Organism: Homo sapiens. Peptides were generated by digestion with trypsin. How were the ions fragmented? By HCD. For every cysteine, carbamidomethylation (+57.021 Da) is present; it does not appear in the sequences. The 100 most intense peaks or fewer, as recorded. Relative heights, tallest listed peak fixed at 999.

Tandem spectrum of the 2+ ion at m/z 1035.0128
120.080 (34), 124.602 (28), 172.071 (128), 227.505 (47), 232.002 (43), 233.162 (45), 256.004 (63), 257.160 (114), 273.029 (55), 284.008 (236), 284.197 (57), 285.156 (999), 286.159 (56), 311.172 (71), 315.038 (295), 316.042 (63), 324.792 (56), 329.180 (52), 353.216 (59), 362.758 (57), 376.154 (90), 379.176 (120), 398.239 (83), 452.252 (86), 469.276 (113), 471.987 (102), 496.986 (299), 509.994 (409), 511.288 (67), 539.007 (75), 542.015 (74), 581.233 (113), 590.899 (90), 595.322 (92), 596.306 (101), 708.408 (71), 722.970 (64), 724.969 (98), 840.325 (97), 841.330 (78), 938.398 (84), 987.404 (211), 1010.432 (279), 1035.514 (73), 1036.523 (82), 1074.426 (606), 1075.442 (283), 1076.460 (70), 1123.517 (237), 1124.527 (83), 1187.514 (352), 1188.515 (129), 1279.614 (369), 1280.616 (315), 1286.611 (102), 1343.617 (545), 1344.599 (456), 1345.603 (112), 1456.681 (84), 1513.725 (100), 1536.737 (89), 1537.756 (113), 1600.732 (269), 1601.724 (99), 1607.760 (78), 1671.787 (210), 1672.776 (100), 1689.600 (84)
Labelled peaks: 379.18 y3 +M(ox)GR, 581.23 y5 +SD, 840.33 y7 +MQ, 987.40 y8 +F, 1074.43 y9 +S, 1187.51 y10 +I, 1286.61 y11 +V, 1343.62 y12 +G, 1456.68 y13 +I, 1513.73 y14 +G, 1600.73 y15 +S, 1671.79 y16 +A, 172.07 b2 +NG, 285.16 b3 +L, 398.24 b4 +L, 469.28 b5 +A, 1010.43 y9-64, 1123.52 y10-64, 1279.61 y12-64, 1536.74 y15-64, 452.25 b5-17, 595.32 b7-18, 596.31 b7-17, 708.41 b8-18, 257.16 a3, 284.20 int GLL, 329.18 int LASG, 120.08 imm F, 286.16 b3+i, 841.33 y7+i, 1124.53 y10-64+i, 1188.52 y10+i, 1280.62 y12-64+i, 1601.72 y15+i, 1672.78 y16+i
Candidate: NGLLASGIGVISFMQSDM(ox)GR (0.99)
Mods: oxidation on M18; Precursor error: +1.4 ppm; Protein match: Transmembrane protein 160 (TMEM160, Q9NX00); Location: 77-96; Species: Homo sapiens; Residues whose order the peaks leave open: N1-G2, M14-Q15, S16-D17, M18-R20